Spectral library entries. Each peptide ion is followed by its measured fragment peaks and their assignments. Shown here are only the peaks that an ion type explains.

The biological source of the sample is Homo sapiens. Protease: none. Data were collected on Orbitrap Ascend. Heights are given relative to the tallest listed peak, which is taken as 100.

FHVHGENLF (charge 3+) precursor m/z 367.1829
110.071 = 6 <Imm-H> | 120.081 = 100 <Imm-F> | 166.087 = 23 <y1> | 237.135 = 5 <HV internal> | 257.140 = 3 <a2> | 285.133 = 14 <b2> | 289.646 = 4 <b5++> | 301.115 = 3 <GEN internal> | 374.196 = 2 <HVH internal> | 384.203 = 6 <b3>
402.187 = 4 <b7-H2O++> | 402.676 = 3 <b7-NH3++> | 423.199 = 3 <VHGE internal> | 438.174 = 9 <HGEN internal> | 467.732 = 1 <b8++> | 493.267 = 3 <a4> | 521.263 = 4 <b4> | 578.283 = 2 <b5> | 707.328 = 24 <b6> | 793.378 = 10 <a7>
821.370 = 52 <b7>
Confidence in the match: 0.99